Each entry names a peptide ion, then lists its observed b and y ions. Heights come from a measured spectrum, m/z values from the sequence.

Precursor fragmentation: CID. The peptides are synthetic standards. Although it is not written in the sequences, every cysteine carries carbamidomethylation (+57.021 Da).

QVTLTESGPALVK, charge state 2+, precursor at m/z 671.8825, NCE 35
228.1343 Th, 12.61 <b2>
246.1812 Th, 15.59 <y2>
329.1819 Th, 3.88 <b3>
359.2653 Th, 11.93 <y3>
430.3024 Th, 1.44 <y4>
442.2660 Th, 7.07 <b4>
451.2531 Th, 1.44 <y9²⁺>
527.3552 Th, 21.62 <y5>
543.3137 Th, 9.52 <b5>
558.3190 Th, 32.98 <y11²⁺>
584.3766 Th, 55.66 <y6>
759.3883 Th, 13.13 <b7>
800.4512 Th, 61.13 <y8>
816.4098 Th, 3.18 <b8>
901.4989 Th, 100.00 <y9>
913.4625 Th, 0.17 <b9>
984.4996 Th, 4.64 <b10>
1014.5830 Th, 19.81 <y10>
1097.5837 Th, 16.80 <b11>
1115.6306 Th, 82.18 <y11>
1196.6521 Th, 18.60 <b12>
1214.6991 Th, 8.14 <y12>

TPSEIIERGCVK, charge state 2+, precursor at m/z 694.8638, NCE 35
199.1077 Th, 3.94 <b2>
246.1812 Th, 10.03 <y2>
286.1397 Th, 6.49 <b3>
406.2119 Th, 7.25 <y3>
415.1823 Th, 23.07 <b4>
431.2342 Th, 3.15 <y7²⁺>
463.2333 Th, 18.57 <y4>
487.7762 Th, 5.02 <y8²⁺>
492.2614 Th, 10.21 <b9²⁺>
528.2664 Th, 23.18 <b5>
552.2975 Th, 18.25 <y9²⁺>
572.2768 Th, 28.20 <b10²⁺>
595.8135 Th, 100.00 <y10²⁺>
619.3344 Th, 69.34 <y5>
621.8110 Th, 51.76 <b11²⁺>
641.3505 Th, 18.74 <b6>
644.3399 Th, 95.12 <y11²⁺>
748.3770 Th, 42.36 <y6>
770.3931 Th, 18.76 <b7>
861.4611 Th, 87.60 <y7>
926.4942 Th, 17.86 <b8>
974.5452 Th, 56.05 <y8>
983.5156 Th, 8.15 <b9>
1103.5878 Th, 16.78 <y9>
1143.5463 Th, 30.03 <b10>
1190.6198 Th, 27.98 <y10>
1242.6147 Th, 51.42 <b11>
1287.6726 Th, 0.30 <y11>

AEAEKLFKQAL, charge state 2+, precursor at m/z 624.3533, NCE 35
201.0870 Th, 29.32 <b2>
203.1390 Th, 4.09 <y2>
265.1345 Th, 0.26 <b5²⁺>
272.1241 Th, 14.81 <b3>
321.6765 Th, 0.16 <b6²⁺>
331.1976 Th, 10.47 <y3>
360.2262 Th, 0.06 <y6²⁺>
395.2107 Th, 0.39 <b7²⁺>
401.1667 Th, 23.56 <b4>
424.2737 Th, 13.23 <y7²⁺>
459.2582 Th, 40.97 <b8²⁺>
459.2926 Th, 40.97 <y4>
488.7949 Th, 4.32 <y8²⁺>
523.2875 Th, 46.46 <b9²⁺>
524.3135 Th, 100.00 <y9²⁺>
529.2617 Th, 12.23 <b5>
558.8060 Th, 61.91 <b10²⁺>
588.8348 Th, 17.11 <y10²⁺>
606.3610 Th, 64.11 <y5>
642.3457 Th, 38.09 <b6>
719.4450 Th, 33.23 <y6>
789.4141 Th, 65.97 <b7>
847.5400 Th, 33.54 <y7>
917.5091 Th, 59.18 <b8>
976.5826 Th, 9.25 <y8>
1045.5676 Th, 8.09 <b9>
1047.6198 Th, 17.49 <y9>
1116.6047 Th, 1.39 <b10>
1176.6624 Th, 0.22 <y10>

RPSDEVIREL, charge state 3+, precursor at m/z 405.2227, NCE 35
132.1019 Th, 28.12 <y1>
171.1002 Th, 4.32 <b3²⁺>
209.1264 Th, 2.29 <y3²⁺>
254.1611 Th, 9.92 <b2>
261.1445 Th, 3.64 <y2>
265.6685 Th, 25.98 <y4²⁺>
293.1350 Th, 11.00 <b5²⁺>
315.2027 Th, 28.39 <y5²⁺>
341.1932 Th, 13.99 <b3>
342.6692 Th, 60.84 <b6²⁺>
379.7240 Th, 6.74 <y6²⁺>
399.2112 Th, 67.92 <b7²⁺>
417.2456 Th, 15.37 <y3>
437.2375 Th, 2.06 <y7²⁺>
456.2201 Th, 6.15 <b4>
477.2618 Th, 76.95 <b8²⁺>
480.7535 Th, 4.66 <y8²⁺>
529.2798 Th, 3.69 <y9²⁺>
530.3297 Th, 67.97 <y4>
541.7831 Th, 100.00 <b9²⁺>
585.2627 Th, 38.89 <b5>
629.3981 Th, 6.87 <y5>
684.3311 Th, 11.47 <b6>
953.5163 Th, 0.14 <b8>

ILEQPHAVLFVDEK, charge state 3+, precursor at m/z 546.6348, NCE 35
196.0948 Th, 0.14 <y3²⁺>
227.1754 Th, 22.09 <b2>
245.6290 Th, 0.03 <y4²⁺>
276.1554 Th, 10.42 <y2>
319.1632 Th, 0.21 <y5²⁺>
356.2180 Th, 2.22 <b3>
359.6978 Th, 1.21 <b6²⁺>
375.7053 Th, 0.37 <y6²⁺>
391.1823 Th, 1.01 <y3>
395.2163 Th, 1.82 <b7²⁺>
444.7505 Th, 1.82 <b8²⁺>
484.2766 Th, 3.65 <b4>
490.2508 Th, 1.72 <y4>
501.2926 Th, 1.62 <b9²⁺>
529.2875 Th, 5.17 <y9²⁺>
574.8268 Th, 2.74 <b10²⁺>
577.8138 Th, 30.05 <y10²⁺>
581.3293 Th, 0.35 <b5>
624.3610 Th, 1.51 <b11²⁺>
637.3192 Th, 3.77 <y5>
641.8431 Th, 11.54 <y11²⁺>
681.8745 Th, 19.63 <b12²⁺>
718.3882 Th, 0.55 <b6>
746.3958 Th, 0.84 <b13²⁺>
750.4033 Th, 5.04 <y6>
762.9065 Th, 100.00 <y13²⁺>
789.4254 Th, 0.45 <b7>
849.4716 Th, 2.88 <y7>
888.4938 Th, 1.77 <b8>
920.5088 Th, 2.69 <y8>
1001.5778 Th, 1.70 <b9>
1057.5676 Th, 0.22 <y9>
1148.6462 Th, 0.24 <b10>
1154.6205 Th, 5.11 <y10>
1247.7147 Th, 0.38 <b11>

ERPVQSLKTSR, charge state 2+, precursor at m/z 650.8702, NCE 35
286.1510 Th, 10.82 <b2>
349.1850 Th, 0.71 <b6²⁺>
363.1987 Th, 1.95 <y3>
383.2037 Th, 0.27 <b3>
410.2378 Th, 1.04 <y7²⁺>
482.2722 Th, 1.42 <b4>
491.2936 Th, 2.15 <y4>
508.2984 Th, 6.48 <y9²⁺>
520.2984 Th, 0.90 <b9²⁺>
563.8144 Th, 3.87 <b10²⁺>
586.3489 Th, 100.00 <y10²⁺>
604.3777 Th, 4.61 <y5>
691.4097 Th, 3.62 <y6>
697.3628 Th, 0.61 <b6>
810.4468 Th, 2.85 <b7>
819.4683 Th, 4.83 <y7>
918.5367 Th, 0.17 <y8>
938.5418 Th, 1.46 <b8>
1015.5895 Th, 54.10 <y9>
1039.5895 Th, 0.48 <b9>
1126.6215 Th, 4.51 <b10>
1171.6906 Th, 0.91 <y10>

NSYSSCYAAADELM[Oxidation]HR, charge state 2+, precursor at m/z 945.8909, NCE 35
312.1779 Th, 9.99 <y2>
365.1456 Th, 8.70 <b3>
452.1776 Th, 5.77 <b4>
459.2133 Th, 13.87 <y3>
515.2427 Th, 4.49 <y9²⁺>
539.2096 Th, 1.98 <b5>
572.2973 Th, 20.29 <y4>
596.7744 Th, 2.78 <y10²⁺>
676.7897 Th, 2.38 <y11²⁺>
699.2403 Th, 2.86 <b6>
701.3399 Th, 53.56 <y5>
720.3057 Th, 21.19 <y12²⁺>
763.8218 Th, 40.70 <y13²⁺>
816.3669 Th, 51.03 <y6>
845.3534 Th, 100.00 <y14²⁺>
862.3036 Th, 7.94 <b7>
887.4040 Th, 78.37 <y7>
933.3407 Th, 7.12 <b8>
958.4411 Th, 60.21 <y8>
1004.3778 Th, 5.40 <b9>
1029.4781 Th, 60.79 <y9>
1075.4149 Th, 7.33 <b10>
1190.4419 Th, 17.16 <b11>
1192.5415 Th, 33.64 <y10>
1319.4845 Th, 7.31 <b12>
1352.5721 Th, 17.66 <y11>
1432.5685 Th, 3.51 <b13>
1439.6042 Th, 15.32 <y12>
1526.6362 Th, 13.39 <y13>
1579.6039 Th, 3.36 <b14>
1689.6996 Th, 1.56 <y14>
1716.6628 Th, 10.88 <b15>

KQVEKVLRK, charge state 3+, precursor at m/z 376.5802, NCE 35
129.0840 Th, 55.42 <b2²⁺>
147.1128 Th, 8.87 <y1>
152.1106 Th, 0.35 <y2²⁺>
208.6526 Th, 0.94 <y3²⁺>
243.1396 Th, 3.51 <b4²⁺>
257.1608 Th, 4.79 <b2>
258.1868 Th, 47.85 <y4²⁺>
303.2139 Th, 8.04 <y2>
307.1870 Th, 4.06 <b5²⁺>
322.2343 Th, 29.86 <y5²⁺>
356.2292 Th, 26.17 <b3>
356.7213 Th, 42.53 <b6²⁺>
413.2633 Th, 8.70 <b7²⁺>
416.2980 Th, 43.87 <y3>
436.2898 Th, 34.81 <y7²⁺>
485.2718 Th, 18.24 <b4>
491.3138 Th, 83.59 <b8²⁺>
500.3191 Th, 100.00 <y8²⁺>
515.3664 Th, 23.85 <y4>
613.3668 Th, 14.42 <b5>
643.4614 Th, 1.91 <y5>
712.4352 Th, 0.23 <b6>
772.5040 Th, 0.76 <y6>
871.5724 Th, 1.18 <y7>

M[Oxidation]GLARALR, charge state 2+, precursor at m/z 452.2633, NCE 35
175.1190 Th, 89.84 <y1>
205.0641 Th, 16.46 <b2>
258.1743 Th, 2.23 <y4²⁺>
273.1469 Th, 0.39 <b5²⁺>
288.2030 Th, 5.33 <y2>
293.6928 Th, 2.69 <y5²⁺>
308.6654 Th, 1.39 <b6²⁺>
318.1482 Th, 29.49 <b3>
350.2348 Th, 7.10 <y6²⁺>
359.2401 Th, 26.95 <y3>
365.2074 Th, 4.21 <b7²⁺>
378.7456 Th, 11.63 <y7²⁺>
389.1853 Th, 5.68 <b4>
515.3412 Th, 3.55 <y4>
545.2864 Th, 7.64 <b5>
586.3784 Th, 7.79 <y5>
616.3235 Th, 9.81 <b6>
699.4624 Th, 0.38 <y6>
729.4076 Th, 100.00 <b7>
756.4839 Th, 5.29 <y7>

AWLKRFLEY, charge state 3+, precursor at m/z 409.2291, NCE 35
182.0812 Th, 17.10 <y1>
250.1550 Th, 0.12 <b4²⁺>
258.1237 Th, 27.71 <b2>
311.1237 Th, 0.53 <y2>
328.2056 Th, 0.22 <b5²⁺>
364.1923 Th, 0.22 <y5²⁺>
371.2078 Th, 2.19 <b3>
401.7398 Th, 0.48 <b6²⁺>
424.2078 Th, 0.09 <y3>
428.2398 Th, 2.89 <y6²⁺>
458.2818 Th, 4.47 <b7²⁺>
484.7818 Th, 98.00 <y7²⁺>
522.8031 Th, 100.00 <b8²⁺>
571.2762 Th, 0.11 <y4>
577.8215 Th, 24.39 <y8²⁺>
655.4039 Th, 0.12 <b5>
727.3774 Th, 0.22 <y5>
802.4722 Th, 0.08 <b6>
915.5563 Th, 0.03 <b7>
968.5564 Th, 0.05 <y7>

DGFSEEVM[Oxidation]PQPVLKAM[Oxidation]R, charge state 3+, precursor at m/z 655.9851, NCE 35
197.0994 Th, 0.11 <y3²⁺>
261.1469 Th, 0.31 <y4²⁺>
317.6889 Th, 0.47 <y5²⁺>
320.1241 Th, 6.17 <b3>
322.1544 Th, 0.90 <y2>
367.2231 Th, 0.17 <y6²⁺>
393.1915 Th, 0.83 <y3>
407.1561 Th, 4.44 <b4>
415.7495 Th, 4.77 <y7²⁺>
479.7787 Th, 0.76 <y8²⁺>
521.2864 Th, 1.00 <y4>
528.3051 Th, 49.29 <y9²⁺>
536.1987 Th, 3.75 <b5>
601.8228 Th, 35.18 <y10²⁺>
651.3571 Th, 0.20 <y11²⁺>
665.2413 Th, 2.65 <b6>
715.8784 Th, 37.72 <y12²⁺>
733.4389 Th, 0.42 <y6>
764.3098 Th, 6.53 <b7>
780.3997 Th, 29.79 <y13²⁺>
787.3820 Th, 0.41 <b14²⁺>
823.9156 Th, 100.00 <y14²⁺>
830.4917 Th, 4.82 <y7>
896.4182 Th, 0.96 <b16²⁺>
897.4499 Th, 3.65 <y15²⁺>
911.3452 Th, 8.58 <b8>
925.9606 Th, 0.78 <y16²⁺>
1008.3979 Th, 0.09 <b9>
1055.6030 Th, 3.20 <y9>
1136.4564 Th, 1.30 <b10>
1233.5093 Th, 0.03 <b11>
1332.5776 Th, 0.33 <b12>
1445.6617 Th, 0.29 <b13>

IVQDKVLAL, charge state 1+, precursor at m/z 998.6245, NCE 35
341.2183 Th, 2.15 <b3>
415.2915 Th, 0.07 <y4>
456.2453 Th, 5.26 <b4>
543.3865 Th, 2.86 <y5>
584.3402 Th, 15.55 <b5>
658.4134 Th, 2.29 <y6>
683.4086 Th, 39.21 <b6>
786.4720 Th, 1.98 <y7>
796.4927 Th, 54.83 <b7>
867.5298 Th, 100.00 <b8>
885.5404 Th, 1.39 <y8>

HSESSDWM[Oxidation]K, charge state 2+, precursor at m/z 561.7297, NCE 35
225.0982 Th, 27.64 <b2>
294.1482 Th, 10.19 <y2>
298.1309 Th, 3.58 <y4²⁺>
322.1195 Th, 5.16 <b6²⁺>
354.1408 Th, 8.33 <b3>
385.1629 Th, 10.63 <y6²⁺>
415.1592 Th, 23.55 <b7²⁺>
441.1729 Th, 16.78 <b4>
480.2275 Th, 100.00 <y3>
488.6769 Th, 59.13 <b8²⁺>
493.2002 Th, 5.15 <y8²⁺>
595.2545 Th, 6.33 <y4>
643.2318 Th, 75.39 <b6>
682.2865 Th, 14.69 <y5>
769.3185 Th, 27.95 <y6>
829.3111 Th, 15.70 <b7>
898.3611 Th, 57.81 <y7>
976.3465 Th, 45.26 <b8>
985.3931 Th, 89.40 <y8>

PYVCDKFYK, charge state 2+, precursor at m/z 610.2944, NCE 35
261.1234 Th, 39.72 <b2>
293.1734 Th, 0.90 <y4²⁺>
310.1761 Th, 9.37 <y2>
360.1918 Th, 14.34 <b3>
382.1758 Th, 0.20 <b6²⁺>
430.7022 Th, 1.51 <y6²⁺>
455.7100 Th, 0.59 <b7²⁺>
457.2445 Th, 14.83 <y3>
480.2364 Th, 9.28 <y7²⁺>
520.2224 Th, 5.48 <b4>
537.2417 Th, 5.43 <b8²⁺>
561.7681 Th, 39.21 <y8²⁺>
585.3395 Th, 40.84 <y4>
635.2494 Th, 35.38 <b5>
700.3665 Th, 12.45 <y5>
763.3444 Th, 11.98 <b6>
860.3971 Th, 60.40 <y6>
910.4128 Th, 13.34 <b7>
959.4655 Th, 100.00 <y7>
1073.4761 Th, 28.44 <b8>
1122.5288 Th, 16.55 <y8>